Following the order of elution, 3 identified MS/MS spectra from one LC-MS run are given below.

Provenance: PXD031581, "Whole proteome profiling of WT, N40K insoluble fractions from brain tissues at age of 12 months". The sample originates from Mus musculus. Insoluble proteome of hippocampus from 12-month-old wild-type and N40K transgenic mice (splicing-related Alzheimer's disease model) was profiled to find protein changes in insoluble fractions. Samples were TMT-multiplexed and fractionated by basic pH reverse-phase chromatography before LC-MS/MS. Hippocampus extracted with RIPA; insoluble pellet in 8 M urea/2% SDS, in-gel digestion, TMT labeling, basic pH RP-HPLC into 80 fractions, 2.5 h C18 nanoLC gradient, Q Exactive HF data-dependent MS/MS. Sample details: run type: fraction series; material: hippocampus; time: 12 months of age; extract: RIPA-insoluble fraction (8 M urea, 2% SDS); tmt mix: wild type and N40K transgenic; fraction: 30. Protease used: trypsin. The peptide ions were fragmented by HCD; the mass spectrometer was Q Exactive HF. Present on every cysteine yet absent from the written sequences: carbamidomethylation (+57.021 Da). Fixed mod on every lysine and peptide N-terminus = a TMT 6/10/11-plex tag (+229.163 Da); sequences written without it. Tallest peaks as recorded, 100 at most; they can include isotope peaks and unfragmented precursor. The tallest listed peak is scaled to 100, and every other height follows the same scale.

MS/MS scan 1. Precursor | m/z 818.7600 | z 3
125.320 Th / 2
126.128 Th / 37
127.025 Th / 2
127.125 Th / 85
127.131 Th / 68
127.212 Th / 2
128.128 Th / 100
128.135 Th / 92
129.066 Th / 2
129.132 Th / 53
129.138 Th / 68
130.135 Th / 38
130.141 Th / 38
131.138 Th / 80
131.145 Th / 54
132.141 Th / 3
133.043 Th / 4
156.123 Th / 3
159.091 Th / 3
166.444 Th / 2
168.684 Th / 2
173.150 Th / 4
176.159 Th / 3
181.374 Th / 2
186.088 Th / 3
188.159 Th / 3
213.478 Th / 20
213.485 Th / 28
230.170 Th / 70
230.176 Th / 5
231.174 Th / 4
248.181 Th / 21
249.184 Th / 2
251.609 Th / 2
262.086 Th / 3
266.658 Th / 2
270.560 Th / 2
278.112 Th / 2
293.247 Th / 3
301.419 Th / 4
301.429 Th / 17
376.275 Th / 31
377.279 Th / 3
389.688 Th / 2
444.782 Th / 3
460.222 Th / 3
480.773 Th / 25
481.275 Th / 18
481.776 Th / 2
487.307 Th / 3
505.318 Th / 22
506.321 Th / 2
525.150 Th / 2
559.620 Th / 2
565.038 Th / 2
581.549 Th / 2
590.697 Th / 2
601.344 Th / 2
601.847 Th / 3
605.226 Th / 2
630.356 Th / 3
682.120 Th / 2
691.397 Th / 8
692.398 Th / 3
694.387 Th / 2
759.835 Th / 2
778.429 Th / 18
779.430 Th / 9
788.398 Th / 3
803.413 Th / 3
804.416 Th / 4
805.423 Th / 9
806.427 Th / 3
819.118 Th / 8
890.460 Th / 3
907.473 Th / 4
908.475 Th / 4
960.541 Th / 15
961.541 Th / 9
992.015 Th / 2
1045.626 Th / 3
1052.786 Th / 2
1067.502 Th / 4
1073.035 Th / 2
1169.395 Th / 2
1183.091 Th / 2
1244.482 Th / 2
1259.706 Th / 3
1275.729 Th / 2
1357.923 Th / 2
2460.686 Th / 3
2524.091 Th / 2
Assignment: EKEDLQGQCESWEK as its M+1 isotope, probability 0.85; alternatively EKEDLQ(+0.98)GQCESWEK, probability 0.10
Marked peaks under the best match: tag reporter at 128.128, tag reporter at 128.135, tag reporter at 127.125, tag reporter at 131.138, cleaved tag at 230.170, tag reporter at 127.131, tag reporter at 129.138, tag reporter at 131.145, tag reporter at 129.132, tag reporter at 130.141, tag reporter at 130.135, tag reporter at 126.128, y1 at 376.275, b4++ at 480.773, y2 at 505.318, b4++ M+1 at 481.275, y4 at 778.429, b4 at 960.541, b4 M+1 at 961.541, y4 M+1 at 779.430, y3 at 691.397, y6 at 1067.502, cleaved tag M+1 at 231.174, y5 M+1 at 908.475, y5 at 907.473, imm C(cam) at 133.043, b6++ M+1 at 601.847, y2-H2O at 487.307, tag reporter M+1 at 132.141, y1 M+1 at 377.279, imm W at 159.091, y3 M+1 at 692.398, b6++ at 601.344, b4++ M+2 at 481.776, y2 M+1 at 506.321

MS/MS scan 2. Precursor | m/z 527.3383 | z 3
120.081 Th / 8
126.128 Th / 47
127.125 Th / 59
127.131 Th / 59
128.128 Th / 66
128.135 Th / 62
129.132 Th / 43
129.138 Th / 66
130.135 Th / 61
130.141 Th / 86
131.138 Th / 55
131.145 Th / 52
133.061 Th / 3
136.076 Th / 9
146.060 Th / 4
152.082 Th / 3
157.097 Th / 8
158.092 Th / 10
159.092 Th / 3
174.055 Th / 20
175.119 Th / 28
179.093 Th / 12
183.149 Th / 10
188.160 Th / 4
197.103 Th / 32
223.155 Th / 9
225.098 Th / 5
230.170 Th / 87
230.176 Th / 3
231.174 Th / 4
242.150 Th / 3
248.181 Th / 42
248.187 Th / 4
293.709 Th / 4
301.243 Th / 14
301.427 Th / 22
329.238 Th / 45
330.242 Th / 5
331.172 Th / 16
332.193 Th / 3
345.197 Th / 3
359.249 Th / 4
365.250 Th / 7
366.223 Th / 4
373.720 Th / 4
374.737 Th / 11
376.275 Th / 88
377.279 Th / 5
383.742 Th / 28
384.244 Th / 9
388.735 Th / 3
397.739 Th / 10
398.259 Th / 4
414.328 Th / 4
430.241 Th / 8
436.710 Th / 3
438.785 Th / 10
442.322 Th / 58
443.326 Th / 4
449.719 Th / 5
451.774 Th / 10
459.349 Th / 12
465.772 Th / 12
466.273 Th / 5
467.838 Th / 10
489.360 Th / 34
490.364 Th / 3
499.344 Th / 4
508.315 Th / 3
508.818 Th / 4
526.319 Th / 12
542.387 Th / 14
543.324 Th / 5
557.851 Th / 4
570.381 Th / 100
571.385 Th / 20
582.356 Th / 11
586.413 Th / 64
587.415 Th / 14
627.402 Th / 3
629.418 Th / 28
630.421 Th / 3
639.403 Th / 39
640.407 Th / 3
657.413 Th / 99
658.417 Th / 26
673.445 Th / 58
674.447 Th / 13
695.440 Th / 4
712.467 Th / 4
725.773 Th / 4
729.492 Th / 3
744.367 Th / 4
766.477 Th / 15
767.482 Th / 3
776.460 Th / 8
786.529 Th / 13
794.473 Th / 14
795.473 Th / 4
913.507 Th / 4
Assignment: VLQSHISPLK, probability 0.99
Marked peaks: b3 at 570.381, b4 at 657.413, y1 at 376.275, cleaved tag at 230.170, tag reporter at 130.141, tag reporter at 129.138, tag reporter at 128.128, y3 at 586.413, tag reporter at 128.135, tag reporter at 130.135, tag reporter at 127.125, tag reporter at 127.131, y4 at 673.445, b2 at 442.322, tag reporter at 131.138, tag reporter at 131.145, tag reporter at 126.128, b1 at 329.238, tag reporter at 129.132, b4-H2O at 639.403, y2 at 489.360, int(SH-CO) at 197.103, a4 at 629.418, b4 M+1 at 658.417, b3 M+1 at 571.385, a5 at 766.477, a3 at 542.387, b5 at 794.473, a1 at 301.243, y3 M+1 at 587.415, y5 at 786.529, y4 M+1 at 674.447, b5++ at 397.739, b5-H2O at 776.460, y1 M+1 at 377.279, b1 M+1 at 330.242, int(SH) at 225.098, a2 at 414.328, b2 M+1 at 443.326, y3++ at 293.709, y1-NH3 at 359.249, b5 M+1 at 795.473, cleaved tag M+1 at 231.174, b5-H2O++ at 388.735, b4-H2O M+1 at 640.407, a4 M+1 at 630.421, y2 M+1 at 490.364, a5 M+1 at 767.482, int(LQ) at 242.150

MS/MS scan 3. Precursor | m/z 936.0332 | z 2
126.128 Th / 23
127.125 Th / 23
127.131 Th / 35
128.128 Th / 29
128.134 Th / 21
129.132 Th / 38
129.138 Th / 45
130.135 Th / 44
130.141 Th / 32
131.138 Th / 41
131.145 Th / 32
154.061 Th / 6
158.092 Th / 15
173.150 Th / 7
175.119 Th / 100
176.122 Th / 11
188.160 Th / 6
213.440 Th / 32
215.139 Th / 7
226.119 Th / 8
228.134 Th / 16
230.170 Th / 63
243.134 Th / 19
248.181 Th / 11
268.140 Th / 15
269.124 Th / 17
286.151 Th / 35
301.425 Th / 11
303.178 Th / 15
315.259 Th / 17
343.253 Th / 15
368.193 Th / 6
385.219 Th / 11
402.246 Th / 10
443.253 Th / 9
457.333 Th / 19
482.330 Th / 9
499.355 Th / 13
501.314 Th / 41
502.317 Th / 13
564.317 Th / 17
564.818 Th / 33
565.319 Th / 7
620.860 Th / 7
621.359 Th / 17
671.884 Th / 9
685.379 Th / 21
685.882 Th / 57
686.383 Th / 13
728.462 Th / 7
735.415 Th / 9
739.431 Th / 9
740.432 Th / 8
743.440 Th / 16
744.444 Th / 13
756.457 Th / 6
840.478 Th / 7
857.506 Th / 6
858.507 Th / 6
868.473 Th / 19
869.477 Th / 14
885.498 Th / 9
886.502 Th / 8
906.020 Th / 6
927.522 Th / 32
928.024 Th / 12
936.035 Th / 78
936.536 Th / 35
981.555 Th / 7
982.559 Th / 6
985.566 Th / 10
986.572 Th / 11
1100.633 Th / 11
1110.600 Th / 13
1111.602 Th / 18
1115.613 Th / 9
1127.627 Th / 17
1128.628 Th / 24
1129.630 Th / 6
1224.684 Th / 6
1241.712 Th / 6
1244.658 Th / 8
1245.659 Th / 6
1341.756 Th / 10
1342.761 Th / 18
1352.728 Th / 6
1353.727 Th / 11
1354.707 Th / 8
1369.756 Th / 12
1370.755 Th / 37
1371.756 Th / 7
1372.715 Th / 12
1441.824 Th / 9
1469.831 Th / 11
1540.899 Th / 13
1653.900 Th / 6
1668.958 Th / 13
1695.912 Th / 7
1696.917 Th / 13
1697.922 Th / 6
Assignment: IRQEEIEIEVVQR as its M+1 isotope, probability 0.90
Marked peaks: y1 at 175.119, cleaved tag at 230.170, b9++ M+1 at 685.882, tag reporter at 129.138, tag reporter at 130.135, tag reporter at 131.138, y4 at 501.314, tag reporter at 129.132, b9 M+1 at 1370.755, y2-NH3 at 286.151, tag reporter at 127.131, b7++ M+1 at 564.818, tag reporter at 131.145, tag reporter at 130.141, tag reporter at 128.128, b7 M+1 at 1128.628, tag reporter at 126.128, tag reporter at 127.125, b9++ at 685.379, tag reporter at 128.134, b5-NH3 at 868.473, b7-NH3 M+1 at 1111.602, a9 M+1 at 1342.761, b7++ at 564.317, a1 at 315.259, b7 at 1127.627, b8++ M+1 at 621.359, y6 at 743.440, y1-NH3 at 158.092, b1 at 343.253, y2 at 303.178, b5-NH3 M+1 at 869.477, b9++ M+2 at 686.383, b7-NH3 at 1110.600, b2 at 499.355, y6 M+1 at 744.444, y4 M+1 at 502.317, b9 at 1369.756, b9-NH3 M+1 at 1353.727, y1 M+1 at 176.122, y3-NH3 at 385.219, y8 M+1 at 986.572, y8 at 985.566, y3 at 402.246, a9 at 1341.756, b4-NH3 at 739.431, b5 at 885.498, b2-NH3 at 482.330, b5 M+1 at 886.502, b4-NH3 M+1 at 740.432, a4 at 728.462, b9 M+2 at 1371.756, b7++ M+2 at 565.319, b6-NH3 at 981.555, b8++ at 620.860, b7 M+2 at 1129.630, b6-NH3 M+1 at 982.559, b4 at 756.457, b9-NH3 at 1352.728, a5 at 857.506, a5 M+1 at 858.507